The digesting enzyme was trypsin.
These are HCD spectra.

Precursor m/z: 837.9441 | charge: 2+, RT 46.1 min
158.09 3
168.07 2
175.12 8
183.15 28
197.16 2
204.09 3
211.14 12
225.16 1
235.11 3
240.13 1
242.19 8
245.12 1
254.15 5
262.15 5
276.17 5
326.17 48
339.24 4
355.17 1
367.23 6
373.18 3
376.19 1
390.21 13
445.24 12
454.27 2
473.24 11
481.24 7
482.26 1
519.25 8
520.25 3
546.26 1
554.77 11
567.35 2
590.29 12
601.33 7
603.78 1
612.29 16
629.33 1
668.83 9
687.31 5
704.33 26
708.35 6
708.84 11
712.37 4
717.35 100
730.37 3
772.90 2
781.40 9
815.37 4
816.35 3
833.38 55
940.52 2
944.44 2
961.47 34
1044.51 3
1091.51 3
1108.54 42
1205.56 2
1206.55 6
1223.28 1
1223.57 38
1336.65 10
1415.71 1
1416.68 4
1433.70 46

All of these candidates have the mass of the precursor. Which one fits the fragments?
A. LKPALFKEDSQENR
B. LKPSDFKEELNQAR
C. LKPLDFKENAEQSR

LKPLDFKENAEQSR, choice C. The b and y ion matches total 9 for A, 10 for B and 21 for C.

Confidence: very strong, 99%
Identified fragments: 158.09 = y1-NH3 | 175.12 = y1 | 183.15 = internal PL-CO | 211.14 = internal PL | 225.16 = b2-NH3 | 242.19 = b2 | 245.12 = y2-NH3 | 262.15 = y2 | 276.17 = internal FK | 326.17 = internal PLD | 339.24 = b3 | 373.18 = y3-NH3 | 376.19 = internal LDF | 390.21 = y3 | 454.27 = internal KPLD | 473.24 = internal PLDF | 481.24 = y8 2+ | 519.25 = y4 | 546.26 = y9-NH3 2+ | 554.77 = y9 2+ | 567.35 = b5 | 590.29 = y5 | 601.33 = internal PLDFK | 603.78 = y10-NH3 2+ | 612.29 = y10 2+ | 668.83 = y11 2+ | 687.31 = y6-NH3 | 704.33 = y6 | 708.35 = y12-H2O 2+ | 708.84 = y12-NH3 2+ | 717.35 = y12 2+ | 730.37 = internal PLDFKE | 772.90 = y13-NH3 2+ | 781.40 = y13 2+ | 815.37 = y7-H2O | 816.35 = y7-NH3 | 833.38 = y7 | 944.44 = y8-NH3 | 961.47 = y8 | 1091.51 = y9-NH3 | 1108.54 = y9 | 1205.56 = y10-H2O | 1206.55 = y10-NH3 | 1223.57 = y10 | 1336.65 = y11 | 1416.68 = y12-NH3 | 1433.70 = y12